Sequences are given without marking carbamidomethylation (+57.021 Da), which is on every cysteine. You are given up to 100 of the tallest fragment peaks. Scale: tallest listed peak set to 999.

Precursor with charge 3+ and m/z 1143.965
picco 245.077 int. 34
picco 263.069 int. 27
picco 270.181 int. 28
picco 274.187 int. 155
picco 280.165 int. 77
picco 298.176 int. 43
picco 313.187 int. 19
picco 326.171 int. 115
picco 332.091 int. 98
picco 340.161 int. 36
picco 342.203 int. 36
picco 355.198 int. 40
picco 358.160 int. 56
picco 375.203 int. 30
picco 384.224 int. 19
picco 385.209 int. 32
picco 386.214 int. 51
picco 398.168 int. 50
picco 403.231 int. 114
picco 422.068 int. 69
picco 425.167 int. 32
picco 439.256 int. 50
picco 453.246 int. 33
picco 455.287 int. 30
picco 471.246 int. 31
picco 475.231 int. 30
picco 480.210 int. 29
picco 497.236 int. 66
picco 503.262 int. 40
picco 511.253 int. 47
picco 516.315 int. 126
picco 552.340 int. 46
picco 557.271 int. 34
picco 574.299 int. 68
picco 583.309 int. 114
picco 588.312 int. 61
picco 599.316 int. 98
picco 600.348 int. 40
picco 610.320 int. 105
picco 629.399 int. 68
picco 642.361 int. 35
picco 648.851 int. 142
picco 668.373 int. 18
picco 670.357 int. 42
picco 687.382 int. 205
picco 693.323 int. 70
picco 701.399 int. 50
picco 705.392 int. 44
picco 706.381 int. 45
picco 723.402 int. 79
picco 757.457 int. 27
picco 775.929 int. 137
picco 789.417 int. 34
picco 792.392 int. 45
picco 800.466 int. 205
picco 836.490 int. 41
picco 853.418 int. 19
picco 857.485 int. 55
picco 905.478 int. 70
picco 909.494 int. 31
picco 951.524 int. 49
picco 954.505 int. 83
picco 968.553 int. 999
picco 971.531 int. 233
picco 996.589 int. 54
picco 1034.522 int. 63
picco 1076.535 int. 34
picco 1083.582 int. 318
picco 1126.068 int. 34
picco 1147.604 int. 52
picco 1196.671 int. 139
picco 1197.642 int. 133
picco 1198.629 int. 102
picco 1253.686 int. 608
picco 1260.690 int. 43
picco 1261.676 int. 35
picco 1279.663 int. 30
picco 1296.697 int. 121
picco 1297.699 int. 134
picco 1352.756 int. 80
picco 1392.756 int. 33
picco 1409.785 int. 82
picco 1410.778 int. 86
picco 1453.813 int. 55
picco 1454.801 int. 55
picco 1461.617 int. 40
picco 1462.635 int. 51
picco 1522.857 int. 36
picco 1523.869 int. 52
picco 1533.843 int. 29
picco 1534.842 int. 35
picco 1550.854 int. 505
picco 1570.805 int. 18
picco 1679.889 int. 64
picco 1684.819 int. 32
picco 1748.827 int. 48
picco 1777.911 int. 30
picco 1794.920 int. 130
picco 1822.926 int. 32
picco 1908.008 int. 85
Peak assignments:
- y_2 +VR, 274.187
- y_3 +E, 403.231
- y_4 +L, 516.315
- y_5 +I, 629.399
- y_6 +Q, 757.457
- y_8 +PN, 968.553
- y_9 +D, 1083.582
- y_10 +L, 1196.671
- y_11 +G, 1253.686
- y_12 +V, 1352.756
- y_13 +T, 1453.813
- y_14 +P, 1550.854
- y_14²⁺, 775.929
- y_15 +E, 1679.889
- y_16 +D, 1794.920
- y_17 +L, 1908.008
- y_17²⁺, 954.505
- b_4, 375.203
- b_5 +Q, 503.262
- b_6 +A, 574.299
- b_7 +L, 687.382
- b_8 +I, 800.466
- b_9 +G, 857.485
- b_10 +N, 971.531
- b_13 +PEV, 1296.697
- b_14 +L, 1409.785
- b_15 +I, 1522.857
- y_8-NH3, 951.524
- y_12-NH3²⁺, 668.373
- y_14-NH3, 1533.843
- y_16-NH3, 1777.911
- b_6-NH3, 557.271
- b_7-NH3, 670.357
- b_13-NH3, 1279.663
- b_14-NH3, 1392.756
- int(DE), 245.077
- int(VGL), 270.181
- int(PTV-H2O), 280.165
- int(PTV), 298.176
- int(QAL), 313.187
- int(PEV), 326.171
- int(PNQ), 340.161
- int(EVL), 342.203
- int(PTVG), 355.198
- int(LDE), 358.160
- int(AQAL), 384.224
- int(VGLD), 385.209
- int(GNPE), 398.168
- int(PEVL), 439.256
- int(PNQI), 453.246
- int(EVLI), 455.287
- int(ILDE), 471.246
- int(PEVLI), 552.340
- int(PTVGLD), 583.309
- b_13 M+1, 1297.699
- b_14 M+1, 1410.778
- b_15 M+1, 1523.869
- y_14-NH3 M+1, 1534.842
Sequence: VGFAQALIGNPEVLILDEPTVGLDPNQILEVR
ID confidence: confident, 99%
Lower-ranked matches: n/a
Chemical formula: C155H253N39O48 | Explained intensity: 73% | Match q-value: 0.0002 | Protein: ABC transporter related protein (Cthe_2706, A3DIX6) | Location: 141-172 | Organism: Acetivibrio thermocellus

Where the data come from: The sample: organism: SEM1b microbial consortium (Ruminiclostridium thermocellum, Coprothermobacter proteolyticus, Methanothermobacter thermautotrophicus and others); material: cells from culture; medium: spruce cellulose medium; time: 23 h. The proteins were cleaved with trypsin. Acquired on Q Exactive with HCD.